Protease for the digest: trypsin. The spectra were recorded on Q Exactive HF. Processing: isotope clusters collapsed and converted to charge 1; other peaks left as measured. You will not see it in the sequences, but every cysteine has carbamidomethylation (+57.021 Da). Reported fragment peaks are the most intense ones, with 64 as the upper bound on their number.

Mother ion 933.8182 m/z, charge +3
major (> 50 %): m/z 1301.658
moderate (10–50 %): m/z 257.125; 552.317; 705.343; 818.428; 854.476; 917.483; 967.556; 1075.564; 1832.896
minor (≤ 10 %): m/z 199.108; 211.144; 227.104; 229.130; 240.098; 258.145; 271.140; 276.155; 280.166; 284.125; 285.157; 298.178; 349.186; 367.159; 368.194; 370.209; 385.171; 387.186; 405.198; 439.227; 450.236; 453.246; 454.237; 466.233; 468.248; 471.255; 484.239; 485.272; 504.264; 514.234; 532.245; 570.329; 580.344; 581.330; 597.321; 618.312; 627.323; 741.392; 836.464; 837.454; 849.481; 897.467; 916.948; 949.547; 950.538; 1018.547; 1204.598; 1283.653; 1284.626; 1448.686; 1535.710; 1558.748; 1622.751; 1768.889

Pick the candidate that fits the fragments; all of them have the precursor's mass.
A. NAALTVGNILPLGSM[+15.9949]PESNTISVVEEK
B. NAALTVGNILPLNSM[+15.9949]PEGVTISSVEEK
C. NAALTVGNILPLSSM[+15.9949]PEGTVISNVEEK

Option C.

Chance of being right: 0.99
Marked peaks: 199.108 (int. PE-CO); 211.144 (int. LP); 227.104 (int. PE); 229.130 (a3+); 240.098 (b3-NH3+); 257.125 (b3+); 258.145 (y2-H2O+); 271.140 (int. VGN); 276.155 (y2+); 280.166 (int. PLS-H2O); 284.125 (int. PEG); 285.157 (int. GNI); 298.178 (int. PLS); 370.209 (b4+); 385.171 (int. PEGT); 387.186 (y3-H2O+); 405.198 (y3+); 453.246 (b5-H2O+); 454.237 (b5-NH3+); 471.255 (b5+); 484.239 (int. PEGTV); 504.264 (y4+); 532.245 (int. PLSSM[+15.9949]); 552.317 (b6-H2O+); 570.329 (b6+); 597.321 (int. PEGTVI); 618.312 (y5+); 705.343 (y6+); 741.392 (b8+); 818.428 (y7+); 836.464 (b9-H2O+); 837.454 (b9-NH3+); 854.476 (b9+); 916.948 (y17++); 917.483 (y8+); 949.547 (b10-H2O+); 950.538 (b10-NH3+); 967.556 (b10+); 1018.547 (y9+); 1075.564 (y10+); 1204.598 (y11+); 1283.653 (y12-H2O+); 1284.626 (y12-NH3+); 1301.658 (y12+); 1448.686 (y13+); 1535.710 (y14+); 1622.751 (y15+); 1768.889 (y17-CH4SO+); 1832.896 (y17+)